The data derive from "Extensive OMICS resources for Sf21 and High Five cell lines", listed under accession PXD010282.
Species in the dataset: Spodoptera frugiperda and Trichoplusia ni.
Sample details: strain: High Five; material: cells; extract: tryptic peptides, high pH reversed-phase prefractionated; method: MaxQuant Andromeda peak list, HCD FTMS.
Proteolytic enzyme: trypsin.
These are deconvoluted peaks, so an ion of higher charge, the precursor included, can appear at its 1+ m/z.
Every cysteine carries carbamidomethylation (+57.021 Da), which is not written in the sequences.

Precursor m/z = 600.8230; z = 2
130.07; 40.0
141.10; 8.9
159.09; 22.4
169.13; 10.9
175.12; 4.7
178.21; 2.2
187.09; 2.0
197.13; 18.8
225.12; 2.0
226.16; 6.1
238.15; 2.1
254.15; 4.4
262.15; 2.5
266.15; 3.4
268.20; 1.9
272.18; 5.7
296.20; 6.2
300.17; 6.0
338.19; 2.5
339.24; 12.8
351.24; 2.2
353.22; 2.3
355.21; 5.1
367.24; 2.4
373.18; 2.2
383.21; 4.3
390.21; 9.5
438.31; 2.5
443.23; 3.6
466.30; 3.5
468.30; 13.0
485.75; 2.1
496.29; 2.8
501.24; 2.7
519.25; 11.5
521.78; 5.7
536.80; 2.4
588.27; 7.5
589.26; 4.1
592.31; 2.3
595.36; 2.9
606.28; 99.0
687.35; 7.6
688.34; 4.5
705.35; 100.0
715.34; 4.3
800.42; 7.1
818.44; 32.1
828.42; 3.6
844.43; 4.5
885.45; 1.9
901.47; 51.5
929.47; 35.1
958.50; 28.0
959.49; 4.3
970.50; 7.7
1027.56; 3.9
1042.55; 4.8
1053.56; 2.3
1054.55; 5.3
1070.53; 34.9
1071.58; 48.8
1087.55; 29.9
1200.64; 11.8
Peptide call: LWT[Dehydrated]LVSEQSR
Chance of being right: 0.90
Mods: dehydration on T3
Precursor mass error: +1.3 ppm
Bond coverage: 9 of 9
From protein: Large ribosomal subunit protein uL15 (LOC113508582, A0A7E5X521)
Neutral mass: 1199.631 Da
Fragment matches:
159.09 Imm-W
169.13 internal T[Dehydrated]L-CO
175.12 y_1
197.13 internal T[Dehydrated]L
262.15 y_2
272.18 a_2
296.20 internal T[Dehydrated]LV
300.17 b_2
355.21 a_3
373.18 y_3-NH3
383.21 b_3
390.21 y_3
468.30 a_4
496.29 b_4
501.24 y_4-H2O
519.25 y_4
588.27 y_5-H2O
589.26 y_5-NH3
592.31 prec-NH3++
595.36 b_5
606.28 y_5
687.35 y_6-H2O
705.35 y_6
800.42 y_7-H2O
818.44 y_7
901.47 y_8
1070.53 y_9-NH3
1087.55 y_9
1200.64 prec